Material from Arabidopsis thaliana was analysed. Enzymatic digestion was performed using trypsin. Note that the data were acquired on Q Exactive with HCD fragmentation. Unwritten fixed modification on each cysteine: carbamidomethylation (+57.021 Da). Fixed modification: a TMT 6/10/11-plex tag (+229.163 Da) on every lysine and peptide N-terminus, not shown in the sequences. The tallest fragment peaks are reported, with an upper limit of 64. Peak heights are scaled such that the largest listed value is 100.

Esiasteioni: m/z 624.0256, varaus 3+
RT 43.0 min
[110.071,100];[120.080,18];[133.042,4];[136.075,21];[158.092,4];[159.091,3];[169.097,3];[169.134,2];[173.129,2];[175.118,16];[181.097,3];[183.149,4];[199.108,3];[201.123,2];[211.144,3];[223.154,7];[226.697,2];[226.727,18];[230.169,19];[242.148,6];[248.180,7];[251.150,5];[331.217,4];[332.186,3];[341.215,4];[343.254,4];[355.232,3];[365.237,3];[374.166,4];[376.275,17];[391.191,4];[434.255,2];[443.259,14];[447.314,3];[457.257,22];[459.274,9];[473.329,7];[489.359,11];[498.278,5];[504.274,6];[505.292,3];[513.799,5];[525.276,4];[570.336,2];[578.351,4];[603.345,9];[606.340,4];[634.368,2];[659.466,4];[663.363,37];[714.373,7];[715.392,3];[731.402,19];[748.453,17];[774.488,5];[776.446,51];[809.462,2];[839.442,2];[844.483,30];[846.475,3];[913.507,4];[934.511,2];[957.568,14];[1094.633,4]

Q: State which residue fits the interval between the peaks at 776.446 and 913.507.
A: With a residue mass of 137.059, histidine (H) matches the gap of 137.061.

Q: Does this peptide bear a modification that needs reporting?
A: No, none to report.

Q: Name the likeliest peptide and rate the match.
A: TQFGLHLLQVLSER (prob. 99%)

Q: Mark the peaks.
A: 110.071 = imm H; 120.080 = imm F; 158.092 = y(1)-NH3; 173.129 = int. LS-CO; 175.118 = y(1); 201.123 = int. LS; 223.154 = int. LH-CO; 230.169 = tag ion; 242.148 = int. LQ; 251.150 = int. LH; 331.217 = b(1); 341.215 = int. LQV; 355.232 = int. LLQ; 374.166 = y(3)-NH3; 391.191 = y(3); 457.257 = b(6)²⁺; 459.274 = b(2); 504.274 = y(4); 513.799 = b(7)²⁺; 570.336 = b(8)²⁺; 578.351 = a(3); 603.345 = y(5); 606.340 = b(3); 634.368 = b(9)²⁺; 663.363 = b(4); 714.373 = y(6)-NH3; 731.402 = y(6); 748.453 = a(5); 776.446 = b(5); 844.483 = y(7); 913.507 = b(6); 957.568 = y(8); 1094.633 = y(9)

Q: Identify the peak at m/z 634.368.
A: For m/z 634.368, the assignment is b(9)²⁺: the first 9 residues (TQFGLHLLQ), charge 2+.